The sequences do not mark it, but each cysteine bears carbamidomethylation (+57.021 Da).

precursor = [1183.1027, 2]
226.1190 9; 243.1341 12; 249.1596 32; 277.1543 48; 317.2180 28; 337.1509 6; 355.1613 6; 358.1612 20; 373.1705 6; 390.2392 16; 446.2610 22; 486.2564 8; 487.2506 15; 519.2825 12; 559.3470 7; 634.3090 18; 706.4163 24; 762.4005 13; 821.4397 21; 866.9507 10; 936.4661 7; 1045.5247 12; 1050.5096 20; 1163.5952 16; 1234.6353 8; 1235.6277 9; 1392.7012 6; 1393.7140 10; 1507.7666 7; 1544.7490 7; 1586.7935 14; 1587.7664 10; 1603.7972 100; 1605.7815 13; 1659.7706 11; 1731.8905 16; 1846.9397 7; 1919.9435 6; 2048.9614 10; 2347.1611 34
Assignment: YLLEDKPNGTALNDDFIEGLK
How sure: near certain
Runners-up: none close
Mods: none
Molecular formula: C106H165N25O36
Calculated monoisotopic mass: 2364.1849 Da
Backbone bonds with an ion: 15 of 20
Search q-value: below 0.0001
From protein: Amidohydrolase-related domain-containing protein (SMACR_03114, A0A8S9A0P8)
Organism: Sordaria macrospora
Order taken from the database: Y1-L2, P7-N8, G9-T10, G19-K21
Annotated peaks: 1603.7972 -> y15; 277.1543 -> b2; 249.1596 -> a2; 317.2180 -> y3; 706.4163 -> y6; 446.2610 -> y4; 821.4397 -> y7; 358.1612 -> LED internal; 1050.5096 -> y9; 634.3090 -> b5; 1163.5952 -> y10; 390.2392 -> b3; 1731.8905 -> y16; 762.4005 -> b6; 519.2825 -> b4; 243.1341 -> LE internal; 1659.7706 -> b15; 2048.9614 -> b18; 1234.6353 -> y11; 486.2564 -> LEDK internal; 559.3470 -> y5; 1544.7490 -> b14; 936.4661 -> y8; 1919.9435 -> b17; 355.1613 -> EDK-H2O internal; 373.1705 -> EDK internal; 1392.7012 -> y13

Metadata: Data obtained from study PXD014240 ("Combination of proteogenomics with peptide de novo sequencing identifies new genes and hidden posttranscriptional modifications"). The sample was prepared from Sordaria macrospora. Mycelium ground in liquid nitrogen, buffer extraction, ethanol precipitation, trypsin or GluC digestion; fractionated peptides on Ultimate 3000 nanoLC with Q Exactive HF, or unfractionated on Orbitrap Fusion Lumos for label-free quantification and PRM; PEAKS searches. Conditions of this sample: strain: R19027 (wild type); genotype: wild type; genome: PRJNA391581; material: mycelium; time: 7 days; medium: BMM liquid medium; method: trypsin digestion, pH 8. Digestion was done with trypsin.